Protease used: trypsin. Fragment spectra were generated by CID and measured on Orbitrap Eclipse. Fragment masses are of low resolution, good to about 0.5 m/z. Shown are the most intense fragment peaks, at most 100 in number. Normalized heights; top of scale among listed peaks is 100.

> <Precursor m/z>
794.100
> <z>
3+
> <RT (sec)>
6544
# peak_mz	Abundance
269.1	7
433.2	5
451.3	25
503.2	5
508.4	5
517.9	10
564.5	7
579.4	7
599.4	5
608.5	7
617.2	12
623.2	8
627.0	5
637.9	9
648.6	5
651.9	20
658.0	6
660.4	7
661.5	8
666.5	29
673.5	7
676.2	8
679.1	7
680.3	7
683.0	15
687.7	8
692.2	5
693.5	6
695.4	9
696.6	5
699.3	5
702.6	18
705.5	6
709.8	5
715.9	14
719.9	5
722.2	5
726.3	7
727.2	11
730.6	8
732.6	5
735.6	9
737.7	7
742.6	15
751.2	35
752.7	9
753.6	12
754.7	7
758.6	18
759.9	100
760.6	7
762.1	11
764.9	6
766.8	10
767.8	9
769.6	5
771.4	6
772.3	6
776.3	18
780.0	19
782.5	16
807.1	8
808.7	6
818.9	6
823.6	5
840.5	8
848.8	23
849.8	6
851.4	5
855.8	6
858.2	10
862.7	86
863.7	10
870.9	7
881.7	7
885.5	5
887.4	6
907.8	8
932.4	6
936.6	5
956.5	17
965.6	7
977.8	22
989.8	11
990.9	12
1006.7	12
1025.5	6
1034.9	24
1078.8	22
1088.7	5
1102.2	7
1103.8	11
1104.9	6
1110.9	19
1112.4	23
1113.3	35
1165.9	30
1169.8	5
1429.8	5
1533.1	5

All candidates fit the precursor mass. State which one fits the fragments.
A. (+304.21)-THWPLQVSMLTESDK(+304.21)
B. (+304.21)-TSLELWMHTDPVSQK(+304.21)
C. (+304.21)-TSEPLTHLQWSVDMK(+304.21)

B = (+304.21)-TSLELWMHTDPVSQK(+304.21). Matches among the b and y ions: 6 for A, 21 for B and 4 for C.

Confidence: 99%
Assigned peaks: 451.3 = y1 | 608.5 = y8++ | 648.6 = y3-H2O | 651.9 = b8++ | 666.5 = y3 | 702.6 = b9++ | 735.6 = b4 | 751.2 = b10-H2O++ | 759.9 = b10++ | 808.7 = b11++ | 823.6 = y11++ | 848.8 = b5 | 849.8 = b5 13C | 858.2 = b12++ | 862.7 = y5 | 863.7 = y5 13C | 977.8 = y6 | 1034.9 = b6 | 1078.8 = y7 | 1165.9 = b7 | 1533.1 = y10